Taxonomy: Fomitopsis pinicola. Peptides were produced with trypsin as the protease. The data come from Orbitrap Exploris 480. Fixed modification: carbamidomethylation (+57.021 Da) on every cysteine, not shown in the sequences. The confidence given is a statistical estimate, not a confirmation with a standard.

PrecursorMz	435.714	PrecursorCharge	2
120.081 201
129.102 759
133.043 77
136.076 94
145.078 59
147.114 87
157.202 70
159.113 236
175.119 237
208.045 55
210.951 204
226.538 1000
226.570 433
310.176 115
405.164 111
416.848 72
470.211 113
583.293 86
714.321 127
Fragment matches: {"y1": 147.114, "y2": 310.176, "y3": 470.211, "y4": 583.293, "y5": 714.321, "a2": 129.102, "int. MLC": 405.164, "Imm-C(cam)": 133.043, "Imm-Y": 136.076}
Candidate: GVMLCYK
Confidence: 99%
Modified residues: only the fixed ones; Calculated mass: 869.4139 Da; Matched intensity: 38%; Bond coverage: 5 of 6; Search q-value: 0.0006; Observed mass: 869.413 Da; Stretches of unproven order: G1-V2